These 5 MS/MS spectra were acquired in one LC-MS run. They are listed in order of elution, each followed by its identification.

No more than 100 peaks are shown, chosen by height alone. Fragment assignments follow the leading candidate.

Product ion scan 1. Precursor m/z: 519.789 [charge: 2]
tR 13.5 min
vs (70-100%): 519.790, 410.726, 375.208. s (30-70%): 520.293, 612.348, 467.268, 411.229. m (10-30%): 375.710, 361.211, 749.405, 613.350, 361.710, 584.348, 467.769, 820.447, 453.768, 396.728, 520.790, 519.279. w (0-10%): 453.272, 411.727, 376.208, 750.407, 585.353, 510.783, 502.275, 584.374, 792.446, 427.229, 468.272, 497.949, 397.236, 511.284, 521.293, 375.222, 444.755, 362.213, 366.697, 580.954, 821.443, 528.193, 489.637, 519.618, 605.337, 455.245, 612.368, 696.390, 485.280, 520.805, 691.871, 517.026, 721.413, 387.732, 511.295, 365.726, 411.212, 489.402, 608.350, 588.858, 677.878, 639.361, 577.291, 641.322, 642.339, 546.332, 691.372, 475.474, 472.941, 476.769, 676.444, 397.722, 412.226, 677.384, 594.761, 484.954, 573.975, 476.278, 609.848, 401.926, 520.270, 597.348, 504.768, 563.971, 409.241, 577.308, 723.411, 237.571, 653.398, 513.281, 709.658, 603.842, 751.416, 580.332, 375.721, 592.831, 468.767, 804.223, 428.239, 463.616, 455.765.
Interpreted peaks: 427.229 [y4], 513.281 [b5], 612.348 [b6], 749.405 [b7], 375.208 [b7(2+)], 820.447 [b8], 410.726 [b8(2+)], 467.268 [b9(2+)], 366.697 [b7-17(2+)], 721.413 [a7], 792.446 [a8], 510.783 [prec-18(2+)], 519.790 [prec(2+)], 375.710 [b7(2+)+i], 376.208 [b7(2+)+2i], 411.229 [b8(2+)+i], 411.727 [b8(2+)+2i], 412.226 [b8(2+)+3i], 467.769 [b9(2+)+i], 468.272 [b9(2+)+2i], 511.284 [prec-18(2+)+i], 520.293 [prec(2+)+i], 520.790 [prec(2+)+2i], 521.293 [prec(2+)+3i], 613.350 [b6+i], 750.407 [b7+i], 751.416 [b7+2i], 821.443 [b8+i]
Suggested sequence: GERLGVHALS
P(correct): 0.99

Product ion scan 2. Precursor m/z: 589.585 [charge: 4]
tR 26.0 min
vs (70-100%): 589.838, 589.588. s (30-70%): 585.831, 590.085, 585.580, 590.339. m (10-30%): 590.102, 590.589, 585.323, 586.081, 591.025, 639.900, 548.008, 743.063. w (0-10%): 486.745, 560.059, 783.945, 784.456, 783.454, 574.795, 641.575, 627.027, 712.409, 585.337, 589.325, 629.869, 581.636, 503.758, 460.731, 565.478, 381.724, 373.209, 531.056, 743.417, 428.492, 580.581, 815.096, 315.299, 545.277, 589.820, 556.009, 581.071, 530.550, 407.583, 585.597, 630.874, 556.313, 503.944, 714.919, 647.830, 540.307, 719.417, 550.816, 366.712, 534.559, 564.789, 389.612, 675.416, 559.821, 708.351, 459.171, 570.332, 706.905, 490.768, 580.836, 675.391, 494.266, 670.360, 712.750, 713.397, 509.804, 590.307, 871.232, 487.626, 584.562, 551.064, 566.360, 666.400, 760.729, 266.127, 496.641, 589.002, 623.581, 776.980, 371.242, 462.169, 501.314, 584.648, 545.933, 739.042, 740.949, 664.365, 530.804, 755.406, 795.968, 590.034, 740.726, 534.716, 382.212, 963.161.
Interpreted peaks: 719.417 [y6], 566.360 [y10(2+)], 639.900 [y11(2+)], 675.416 [y12(2+)], 783.454 [y14(2+)], 503.758 [b8(2+)], 712.409 [b18(3+)], 666.400 [y12-18(2+)], 585.323 [prec-17(4+)], 589.588 [prec(4+)], 589.838 [prec(4+)+i], 590.085 [prec(4+)+2i], 590.339 [prec(4+)+3i], 712.750 [b18(3+)+i]
Suggested sequence: KTRAWFSEAFGKVKEKLKTT
P(correct): 0.90

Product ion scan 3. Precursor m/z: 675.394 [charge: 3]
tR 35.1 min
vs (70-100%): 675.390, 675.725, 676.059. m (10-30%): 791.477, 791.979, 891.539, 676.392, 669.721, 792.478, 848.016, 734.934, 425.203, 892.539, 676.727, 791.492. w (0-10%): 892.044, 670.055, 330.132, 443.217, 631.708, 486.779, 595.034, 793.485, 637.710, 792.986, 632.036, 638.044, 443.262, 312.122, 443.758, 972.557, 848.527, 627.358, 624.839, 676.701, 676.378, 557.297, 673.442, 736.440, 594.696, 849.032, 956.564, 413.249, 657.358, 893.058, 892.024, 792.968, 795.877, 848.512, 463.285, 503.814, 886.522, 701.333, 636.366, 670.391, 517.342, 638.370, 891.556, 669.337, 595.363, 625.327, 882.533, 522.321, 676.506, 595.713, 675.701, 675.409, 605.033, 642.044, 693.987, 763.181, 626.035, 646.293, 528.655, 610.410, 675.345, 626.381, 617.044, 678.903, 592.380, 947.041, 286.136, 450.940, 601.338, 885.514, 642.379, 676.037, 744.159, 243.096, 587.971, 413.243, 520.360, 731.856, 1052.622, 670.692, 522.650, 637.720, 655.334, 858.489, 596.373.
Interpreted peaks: 517.342 [y4], 673.442 [y6], 885.514 [y8], 443.262 [y8(2+)], 972.557 [y9], 486.779 [y9(2+)], 734.934 [y13(2+)], 791.477 [y14(2+)], 848.016 [y15(2+)], 891.539 [y16(2+)], 594.696 [y16(3+)], 637.710 [y17(3+)], 243.096 [b2], 330.132 [b3], 443.217 [b4], 413.243 [b7(2+)], 1052.622 [b9], 882.533 [y16-18(2+)], 947.041 [y17-18(2+)], 312.122 [b3-18], 425.203 [b4-18], 669.721 [prec-17(3+)], 675.390 [prec(3+)], 595.034 [y16(3+)+i], 595.363 [y16(3+)+2i], 638.044 [y17(3+)+i], 670.055 [prec-17(3+)+i], 670.391 [prec-17(3+)+2i], 675.725 [prec(3+)+i], 676.059 [prec(3+)+2i], 676.392 [prec(3+)+3i], 791.979 [y14(2+)+i], 792.478 [y14(2+)+2i], 792.986 [y14(2+)+3i], 848.512 [y15(2+)+i], 892.044 [y16(2+)+i], 892.539 [y16(2+)+2i]
Suggested sequence: [+42.0106]-AESIIIRVQSPDGVKRIT
P(correct): 0.99

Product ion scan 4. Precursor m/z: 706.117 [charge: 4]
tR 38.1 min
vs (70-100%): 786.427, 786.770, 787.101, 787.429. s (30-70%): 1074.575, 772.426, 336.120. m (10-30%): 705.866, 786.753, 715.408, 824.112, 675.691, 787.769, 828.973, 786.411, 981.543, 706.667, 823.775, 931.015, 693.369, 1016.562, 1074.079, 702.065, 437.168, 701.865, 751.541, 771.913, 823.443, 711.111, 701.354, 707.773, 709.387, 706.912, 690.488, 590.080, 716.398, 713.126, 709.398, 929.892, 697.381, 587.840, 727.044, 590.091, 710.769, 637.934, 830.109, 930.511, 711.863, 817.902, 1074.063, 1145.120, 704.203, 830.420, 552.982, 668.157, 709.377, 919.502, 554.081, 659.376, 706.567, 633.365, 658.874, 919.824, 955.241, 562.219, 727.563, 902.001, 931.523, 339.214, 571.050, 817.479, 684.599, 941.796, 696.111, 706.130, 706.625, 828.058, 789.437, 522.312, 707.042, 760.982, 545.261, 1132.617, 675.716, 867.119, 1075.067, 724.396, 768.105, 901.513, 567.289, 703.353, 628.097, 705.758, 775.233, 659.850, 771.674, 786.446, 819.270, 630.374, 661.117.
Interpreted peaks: 902.001 [y14(2+)], 930.511 [y15(2+)], 1016.562 [y17(2+)], 1074.079 [y18(2+)], 716.398 [y18(3+)], 786.427 [y20(3+)], 336.120 [b3], 562.219 [b5], 701.865 [prec-17(4+)], 931.015 [y15(2+)+i], 931.523 [y15(2+)+2i]
Suggested sequence: GDYEPIDATGFININSLRLKEYHR
P(correct): 0.90

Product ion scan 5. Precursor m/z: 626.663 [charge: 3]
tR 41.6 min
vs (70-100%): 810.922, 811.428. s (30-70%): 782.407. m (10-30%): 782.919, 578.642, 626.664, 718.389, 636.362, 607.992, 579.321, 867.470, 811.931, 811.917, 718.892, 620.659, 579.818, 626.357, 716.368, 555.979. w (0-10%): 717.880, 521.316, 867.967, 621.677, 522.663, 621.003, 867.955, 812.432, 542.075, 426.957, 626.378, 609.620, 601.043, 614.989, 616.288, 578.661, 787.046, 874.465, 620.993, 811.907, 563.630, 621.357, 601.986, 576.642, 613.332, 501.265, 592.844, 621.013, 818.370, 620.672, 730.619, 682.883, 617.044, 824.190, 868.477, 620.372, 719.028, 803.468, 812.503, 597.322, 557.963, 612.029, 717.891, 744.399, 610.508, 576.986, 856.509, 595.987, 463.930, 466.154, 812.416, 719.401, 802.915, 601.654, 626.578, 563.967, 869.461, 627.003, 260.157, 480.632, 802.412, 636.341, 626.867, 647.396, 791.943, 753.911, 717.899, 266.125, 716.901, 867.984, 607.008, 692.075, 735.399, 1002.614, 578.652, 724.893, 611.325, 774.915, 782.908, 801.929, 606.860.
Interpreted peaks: 613.332 [y5], 636.362 [y10(2+)], 717.891 [y11(2+)], 782.407 [y12(2+)], 810.922 [y13(2+)], 867.470 [y14(2+)], 578.652 [y14(3+)], 801.929 [y13-18(2+)], 802.412 [y13-17(2+)], 620.659 [prec-18(3+)], 626.664 [prec(3+)], 620.993 [prec-18(3+)+i], 627.003 [prec(3+)+i], 782.908 [y12(2+)+i], 802.915 [y13-17(2+)+i], 811.428 [y13(2+)+i], 811.931 [y13(2+)+2i], 812.432 [y13(2+)+3i], 867.967 [y14(2+)+i], 868.477 [y14(2+)+2i]
Suggested sequence: GSLGEYLFERLTLKHD
P(correct): 0.99

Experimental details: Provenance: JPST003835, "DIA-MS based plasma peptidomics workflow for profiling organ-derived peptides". Origin (species): Mus musculus. Conditions of this sample: material: liver; extract: endogenous peptide extract. There was no protease digestion in this experiment. Data acquired on timsTOF HT.